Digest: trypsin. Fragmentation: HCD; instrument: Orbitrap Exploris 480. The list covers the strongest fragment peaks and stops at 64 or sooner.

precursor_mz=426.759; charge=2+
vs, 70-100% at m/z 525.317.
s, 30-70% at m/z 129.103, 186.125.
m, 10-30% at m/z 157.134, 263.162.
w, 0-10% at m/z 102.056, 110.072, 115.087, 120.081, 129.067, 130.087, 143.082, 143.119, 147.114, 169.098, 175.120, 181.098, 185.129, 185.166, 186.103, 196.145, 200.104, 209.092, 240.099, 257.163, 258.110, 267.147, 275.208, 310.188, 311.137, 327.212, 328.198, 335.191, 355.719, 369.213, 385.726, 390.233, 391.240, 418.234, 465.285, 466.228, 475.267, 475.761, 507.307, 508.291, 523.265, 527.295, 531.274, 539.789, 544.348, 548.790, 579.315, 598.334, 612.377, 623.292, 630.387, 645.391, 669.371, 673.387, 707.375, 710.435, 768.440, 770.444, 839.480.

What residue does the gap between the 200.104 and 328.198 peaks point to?
Subtraction gives 128.094, which matches the residue mass of lysine (K) (128.095).

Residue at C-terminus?
The residue is arginine (R).

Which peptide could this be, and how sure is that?
AAGKPPVGR
Posterior probability: 0.98
Other candidates: n/a

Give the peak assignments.
175.120 -> y1, 525.317 -> y5, 263.162 -> y5^2, 327.212 -> y6^2, 710.435 -> y7, 355.719 -> y7^2, 391.240 -> y8^2, 143.082 -> b2, 200.104 -> b3, 328.198 -> b4, 508.291 -> y5-NH3, 310.188 -> b4-H2O, 115.087 -> a2, 257.163 -> AGK internal